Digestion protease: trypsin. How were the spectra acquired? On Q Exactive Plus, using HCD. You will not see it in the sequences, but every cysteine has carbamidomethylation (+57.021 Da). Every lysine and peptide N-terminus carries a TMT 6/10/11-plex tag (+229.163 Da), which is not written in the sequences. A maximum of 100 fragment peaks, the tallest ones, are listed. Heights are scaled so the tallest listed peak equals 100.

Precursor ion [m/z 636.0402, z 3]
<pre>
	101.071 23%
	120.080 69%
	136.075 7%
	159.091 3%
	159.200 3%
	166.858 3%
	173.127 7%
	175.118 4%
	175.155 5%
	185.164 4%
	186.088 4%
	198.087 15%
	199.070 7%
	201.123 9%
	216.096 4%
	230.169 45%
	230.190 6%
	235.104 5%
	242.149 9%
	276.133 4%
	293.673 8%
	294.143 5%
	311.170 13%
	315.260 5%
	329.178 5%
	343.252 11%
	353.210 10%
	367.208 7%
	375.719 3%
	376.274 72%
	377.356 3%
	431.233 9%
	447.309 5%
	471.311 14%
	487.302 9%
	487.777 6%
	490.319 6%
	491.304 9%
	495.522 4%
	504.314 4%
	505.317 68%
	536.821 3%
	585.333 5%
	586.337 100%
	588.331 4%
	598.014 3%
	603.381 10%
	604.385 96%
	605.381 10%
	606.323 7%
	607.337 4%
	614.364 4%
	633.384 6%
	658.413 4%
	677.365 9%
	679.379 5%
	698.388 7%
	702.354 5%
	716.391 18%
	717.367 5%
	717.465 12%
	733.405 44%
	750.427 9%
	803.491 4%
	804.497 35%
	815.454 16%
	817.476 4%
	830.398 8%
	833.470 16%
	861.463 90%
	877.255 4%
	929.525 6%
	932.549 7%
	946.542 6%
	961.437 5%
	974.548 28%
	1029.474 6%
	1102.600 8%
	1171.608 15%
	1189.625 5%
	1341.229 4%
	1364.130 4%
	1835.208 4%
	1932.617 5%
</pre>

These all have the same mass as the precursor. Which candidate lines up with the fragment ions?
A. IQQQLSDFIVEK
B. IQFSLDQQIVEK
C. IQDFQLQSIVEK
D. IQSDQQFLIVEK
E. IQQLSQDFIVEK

C
Matched b and y ions by option: 7 for A, 8 for B, 14 for C, 7 for D and 7 for E.

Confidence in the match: 0.99
Peak assignments: 101.071 (Imm-Q); 120.080 (Imm-F); 173.127 (int(SI-CO)); 198.087 (int(QS-H2O)); 201.123 (int(SI)); 216.096 (int(QS)); 230.169 (whole tag); 242.149 (int(QL)); 276.133 (int(FQ)); 311.170 (int(LQS-H2O)); 315.260 (a1); 329.178 (int(LQS)); 343.252 (b1); 376.274 (y1); 471.311 (b2); 487.302 (y2-H2O); 505.317 (y2); 586.337 (b3); 604.385 (y3); 717.465 (y4); 733.405 (b4); 804.497 (y5); 833.470 (a5); 861.463 (b5); 932.549 (y6); 974.548 (b6); 1102.600 (b7); 1189.625 (b8)